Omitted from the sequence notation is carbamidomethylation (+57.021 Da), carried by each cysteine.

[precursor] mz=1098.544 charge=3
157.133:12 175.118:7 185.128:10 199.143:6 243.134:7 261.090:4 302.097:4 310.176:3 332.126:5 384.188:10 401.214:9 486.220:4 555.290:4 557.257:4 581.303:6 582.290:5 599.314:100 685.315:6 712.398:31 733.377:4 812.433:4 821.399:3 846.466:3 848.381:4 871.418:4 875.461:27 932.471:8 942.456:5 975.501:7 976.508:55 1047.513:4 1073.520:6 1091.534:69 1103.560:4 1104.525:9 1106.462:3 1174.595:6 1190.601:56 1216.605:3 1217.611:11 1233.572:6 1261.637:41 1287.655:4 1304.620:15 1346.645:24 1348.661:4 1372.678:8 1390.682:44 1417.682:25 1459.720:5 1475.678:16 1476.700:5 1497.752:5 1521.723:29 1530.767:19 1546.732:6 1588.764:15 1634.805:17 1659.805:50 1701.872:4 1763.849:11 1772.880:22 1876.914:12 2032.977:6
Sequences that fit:
1) ALEGDAQYEEK[Butyryl]ILELMEAVDTYIPTPER - 0.90
Calculated mass: 3292.6061 Da | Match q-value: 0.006 | Measured neutral mass: 3292.610 Da
Annotated peaks: 157.13 -> a2 | 175.12 -> y1 | 185.13 -> b2 | 243.13 -> int. LE | 261.09 -> int. ME | 302.10 -> int. EGD | 332.13 -> int. MEA | 384.19 -> y3-NH3 | 401.21 -> y3 | 486.22 -> b5 | 557.26 -> b6 | 581.30 -> y5-H2O | 582.29 -> y5-NH3 | 599.31 -> y5 | 685.32 -> b7 | 712.40 -> y6 | 821.40 -> b14-H2O++ | 848.38 -> b8 | 875.46 -> y7 | 976.51 -> y8 | 1073.52 -> y9-H2O | 1091.53 -> y9 | 1106.46 -> b10 | 1190.60 -> y10 | 1261.64 -> y11 | 1372.68 -> y12-H2O | 1390.68 -> y12 | 1417.68 -> b12 | 1521.72 -> y13 | 1530.77 -> b13 | 1546.73 -> y26-NH3++ | 1634.81 -> y14 | 1659.81 -> b14 | 1763.85 -> y15 | 1772.88 -> b15 | 2032.98 -> b17

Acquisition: Taxonomy: Staphylococcus aureus. Protease used: trypsin. The mass spectrometer was Orbitrap Fusion Lumos.